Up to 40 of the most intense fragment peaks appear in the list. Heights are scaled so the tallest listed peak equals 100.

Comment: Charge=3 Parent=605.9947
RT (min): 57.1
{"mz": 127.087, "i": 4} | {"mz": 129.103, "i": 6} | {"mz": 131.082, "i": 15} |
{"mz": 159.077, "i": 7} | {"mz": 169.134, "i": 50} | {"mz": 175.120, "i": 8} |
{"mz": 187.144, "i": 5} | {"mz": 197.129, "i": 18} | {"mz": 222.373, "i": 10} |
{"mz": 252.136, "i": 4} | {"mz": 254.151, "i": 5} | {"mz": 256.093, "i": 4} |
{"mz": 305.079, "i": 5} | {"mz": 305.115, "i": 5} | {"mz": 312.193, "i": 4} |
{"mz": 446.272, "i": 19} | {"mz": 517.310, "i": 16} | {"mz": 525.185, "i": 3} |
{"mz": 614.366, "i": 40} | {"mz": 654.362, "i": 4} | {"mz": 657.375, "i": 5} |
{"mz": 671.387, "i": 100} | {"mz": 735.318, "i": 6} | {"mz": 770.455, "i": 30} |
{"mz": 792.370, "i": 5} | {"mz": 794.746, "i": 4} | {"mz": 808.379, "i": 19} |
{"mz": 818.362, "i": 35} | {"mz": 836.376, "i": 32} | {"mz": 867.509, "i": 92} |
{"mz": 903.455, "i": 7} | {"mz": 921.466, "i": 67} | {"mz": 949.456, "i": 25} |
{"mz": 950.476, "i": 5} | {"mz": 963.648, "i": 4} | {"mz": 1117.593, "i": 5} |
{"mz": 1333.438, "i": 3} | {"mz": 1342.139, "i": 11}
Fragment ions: 671.387 [y7], 867.509 [y9], 921.466 [a10], 169.134 [int PV-CO], 614.366 [y6], 818.362 [b9-H2O], 836.376 [b9], 770.455 [y8], 949.456 [b10], 446.272 [y4], 808.379 [a9], 197.129 [int PV], 517.310 [y5], 131.082 [a2], 175.120 [y1], 159.077 [b2], 735.318 [b8], 254.151 [int PVG], 312.193 [int PIT], 654.362 [y7-NH3], 525.185 [b6]
Suggested sequence: ASDTGAPITIPVGPATLGR plus a sodium ion in place of a proton (+21.982 Da), site not determined
How sure: fairly confident
From protein: ATP synthase subunit beta (SMACR_04164, A0A8S8ZKG8); Measured neutral mass: 1814.962 Da

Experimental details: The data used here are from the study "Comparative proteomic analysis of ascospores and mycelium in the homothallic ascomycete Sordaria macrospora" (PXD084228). Sample source (organism): Sordaria macrospora. Recorded for this sample: genotype: wild type; medium: SWG medium. Proteins were cut into peptides with trypsin. Acquired on Q Exactive HF with HCD.